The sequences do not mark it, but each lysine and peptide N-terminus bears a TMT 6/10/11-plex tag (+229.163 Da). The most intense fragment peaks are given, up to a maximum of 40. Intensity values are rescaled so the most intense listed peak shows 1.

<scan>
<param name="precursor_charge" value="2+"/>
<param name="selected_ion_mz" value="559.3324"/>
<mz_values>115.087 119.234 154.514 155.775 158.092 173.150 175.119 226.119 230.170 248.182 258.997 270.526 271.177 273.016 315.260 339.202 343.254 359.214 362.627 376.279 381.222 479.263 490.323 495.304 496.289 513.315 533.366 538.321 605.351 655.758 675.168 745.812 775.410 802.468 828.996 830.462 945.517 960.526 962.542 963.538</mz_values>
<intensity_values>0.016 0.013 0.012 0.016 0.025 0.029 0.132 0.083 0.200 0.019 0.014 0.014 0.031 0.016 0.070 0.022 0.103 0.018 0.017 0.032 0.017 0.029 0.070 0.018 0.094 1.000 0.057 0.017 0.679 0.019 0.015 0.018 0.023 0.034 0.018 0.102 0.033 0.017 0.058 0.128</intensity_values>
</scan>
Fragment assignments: y1 at 175.119; y4 at 513.315; y6 at 775.410; b1 at 343.254; b2 at 490.323; b3 at 605.351; b5 at 830.462; y1-NH3 at 158.092; y2-NH3 at 271.177; y4-H2O at 495.304; y4-NH3 at 496.289; a1 at 315.260; a5 at 802.468; int PQ at 226.119; int PQL at 339.202; tag ion at 230.170
Proposed peptide: LFDPQLR
Match confidence: 0.98
Formula: C49[13C]4H85N12[15N]O13 | Mass error: +0.7 ppm | Explained intensity: 81% | Neutral mass: 1116.650 Da

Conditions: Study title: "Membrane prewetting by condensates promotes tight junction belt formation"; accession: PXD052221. Species sampled: Canis lupus familiaris. Digestion of the proteins employed trypsin. For these measurements the instrument was Orbitrap Fusion Lumos.